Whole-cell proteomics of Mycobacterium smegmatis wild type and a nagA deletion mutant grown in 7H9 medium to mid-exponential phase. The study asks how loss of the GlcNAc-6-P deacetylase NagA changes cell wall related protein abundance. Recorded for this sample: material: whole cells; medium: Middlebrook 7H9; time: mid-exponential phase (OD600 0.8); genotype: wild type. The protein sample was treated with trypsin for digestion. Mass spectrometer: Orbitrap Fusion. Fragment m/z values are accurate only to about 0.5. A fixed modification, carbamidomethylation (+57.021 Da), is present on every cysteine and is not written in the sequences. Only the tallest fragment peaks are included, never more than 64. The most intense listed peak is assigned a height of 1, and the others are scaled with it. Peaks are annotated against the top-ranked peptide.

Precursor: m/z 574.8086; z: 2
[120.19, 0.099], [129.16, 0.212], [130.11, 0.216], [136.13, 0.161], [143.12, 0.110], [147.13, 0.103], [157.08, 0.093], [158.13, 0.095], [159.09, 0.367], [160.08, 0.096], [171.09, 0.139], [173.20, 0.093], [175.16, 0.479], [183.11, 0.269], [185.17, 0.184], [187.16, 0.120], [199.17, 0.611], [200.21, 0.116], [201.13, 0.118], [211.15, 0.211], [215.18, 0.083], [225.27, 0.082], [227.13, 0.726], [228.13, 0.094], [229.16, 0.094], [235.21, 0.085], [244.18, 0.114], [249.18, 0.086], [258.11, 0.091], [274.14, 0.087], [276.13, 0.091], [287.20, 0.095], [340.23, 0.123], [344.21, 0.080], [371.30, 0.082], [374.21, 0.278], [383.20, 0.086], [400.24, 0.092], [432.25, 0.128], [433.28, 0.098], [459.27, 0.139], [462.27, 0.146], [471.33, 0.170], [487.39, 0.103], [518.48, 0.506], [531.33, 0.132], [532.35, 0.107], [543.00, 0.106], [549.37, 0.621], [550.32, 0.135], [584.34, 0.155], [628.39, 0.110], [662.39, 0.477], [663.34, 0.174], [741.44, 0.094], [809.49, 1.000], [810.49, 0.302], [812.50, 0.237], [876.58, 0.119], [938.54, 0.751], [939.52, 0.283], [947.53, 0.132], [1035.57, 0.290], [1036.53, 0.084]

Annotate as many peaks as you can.
175.16 -> y1, 276.13 -> y2, 462.27 -> y3, 549.37 -> y4, 662.39 -> y5, 809.49 -> y6, 938.54 -> y7, 1035.57 -> y8, 518.48 -> y8^2, 211.15 -> b2, 340.23 -> b3, 487.39 -> b4, 158.13 -> y1-17, 531.33 -> y4-18, 183.11 -> a2, 459.27 -> a4, 120.19 -> F immonium, 159.09 -> W immonium, 550.32 -> y4 isotope, 663.34 -> y5 isotope, 810.49 -> y6 isotope, 939.52 -> y7 isotope, 1036.53 -> y8 isotope

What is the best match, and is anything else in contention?
LPEFLSWTR
How sure: 99%

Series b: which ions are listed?
b2, b3 and b4.